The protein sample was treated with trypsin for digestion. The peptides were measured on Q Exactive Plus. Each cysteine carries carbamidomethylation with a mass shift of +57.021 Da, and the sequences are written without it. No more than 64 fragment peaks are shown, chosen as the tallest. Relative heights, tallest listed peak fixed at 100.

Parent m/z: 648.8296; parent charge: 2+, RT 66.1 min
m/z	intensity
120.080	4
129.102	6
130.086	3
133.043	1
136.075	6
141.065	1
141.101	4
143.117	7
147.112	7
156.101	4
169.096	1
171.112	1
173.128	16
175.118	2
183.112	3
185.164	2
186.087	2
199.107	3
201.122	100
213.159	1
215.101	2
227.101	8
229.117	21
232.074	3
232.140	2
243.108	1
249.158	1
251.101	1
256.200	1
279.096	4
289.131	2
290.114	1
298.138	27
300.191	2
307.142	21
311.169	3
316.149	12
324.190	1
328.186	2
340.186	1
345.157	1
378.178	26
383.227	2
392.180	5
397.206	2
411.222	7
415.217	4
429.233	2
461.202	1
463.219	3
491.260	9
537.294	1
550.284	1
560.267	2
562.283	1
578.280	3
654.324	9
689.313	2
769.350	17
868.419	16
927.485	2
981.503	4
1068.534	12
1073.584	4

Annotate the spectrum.
147.112 -> y1 +K | 307.142 -> y2 +C | 378.178 -> y3 +A | 491.260 -> y4 +I | 654.324 -> y5 +Y | 769.350 -> y6 +D | 868.419 -> y7 +V | 981.503 -> y8 +L | 1068.534 -> y9 +S | 229.117 -> b2 +DI | 316.149 -> b3 +S | 429.233 -> b4 +L | 129.102 -> y1-H2O | 130.086 -> y1-NH3 | 289.131 -> y2-H2O | 290.114 -> y2-NH3 | 298.138 -> b3-H2O | 411.222 -> b4-H2O | 201.122 -> a2 | 185.164 -> LV-CO internal | 213.159 -> LV internal | 215.101 -> VD internal | 232.074 -> AC internal | 251.101 -> DY-CO internal | 279.096 -> DY internal | 300.191 -> SLV internal | 328.186 -> LVD internal | 345.157 -> IAC internal | 392.180 -> DYI internal | 415.217 -> SLVD internal | 463.219 -> DYIA internal | 133.043 -> Imm-C(cam) | 136.075 -> Imm-Y

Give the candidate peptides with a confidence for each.
DISLVDYIACK
Estimated confidence: 99%

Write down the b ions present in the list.
b2, b3 and b4.